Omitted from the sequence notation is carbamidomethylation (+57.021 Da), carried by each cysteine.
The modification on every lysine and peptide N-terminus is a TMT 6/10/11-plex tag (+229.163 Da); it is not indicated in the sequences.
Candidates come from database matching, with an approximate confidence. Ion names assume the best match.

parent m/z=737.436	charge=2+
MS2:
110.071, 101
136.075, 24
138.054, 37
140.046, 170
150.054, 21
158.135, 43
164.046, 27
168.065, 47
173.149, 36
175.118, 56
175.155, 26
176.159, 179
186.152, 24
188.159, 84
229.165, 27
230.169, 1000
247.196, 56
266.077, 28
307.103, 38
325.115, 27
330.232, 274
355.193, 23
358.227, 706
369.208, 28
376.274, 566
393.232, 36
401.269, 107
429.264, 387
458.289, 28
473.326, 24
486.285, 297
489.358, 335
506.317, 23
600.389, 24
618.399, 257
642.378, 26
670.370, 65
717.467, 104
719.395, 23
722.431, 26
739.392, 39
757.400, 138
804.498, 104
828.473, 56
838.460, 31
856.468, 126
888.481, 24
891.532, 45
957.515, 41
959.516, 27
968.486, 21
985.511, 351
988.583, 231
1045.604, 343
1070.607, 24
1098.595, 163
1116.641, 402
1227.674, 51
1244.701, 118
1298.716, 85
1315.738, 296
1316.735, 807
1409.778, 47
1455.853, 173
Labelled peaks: 376.27 y1 +K | 489.36 y2 +I | 618.40 y3 +E | 717.47 y4 +V | 804.50 y5 +S | 891.53 y6 +S | 988.58 y7 +P | 1045.60 y8 +G | 1116.64 y9 +A | 358.23 b1 +Q | 429.26 b2 +A | 486.29 b3 +G | 670.37 b5 +PS | 757.40 b6 +S | 856.47 b7 +V | 985.51 b8 +E | 1098.60 b9 +I | 600.39 y3-H2O | 739.39 b6-H2O | 838.46 b7-H2O | 968.49 b8-NH3 | 330.23 a1 | 401.27 a2 | 458.29 a3 | 642.38 a5 | 828.47 a7 | 957.52 a8 | 230.17 whole tag
Candidates:
#1 QAGPSSVEIK | 0.99
Modified residues: only the fixed ones
Chemical formula: C59[13C]8H114N14[15N]2O20
Calculated monoisotopic mass: 1472.8604 Da
Backbone bonds with an ion: 9 of 9
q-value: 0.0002
Source protein: Protein disulfide-isomerase (NEMVEDRAFT_v1g218982, A7SXD7)
Residues: 125-134
Precursor neutral mass: 1472.857 Da
Order not fixed by the main ion series: none

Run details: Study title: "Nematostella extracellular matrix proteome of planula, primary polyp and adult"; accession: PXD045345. Taxonomy: Nematostella vectensis. Digestion was done with trypsin. Acquired on Q Exactive.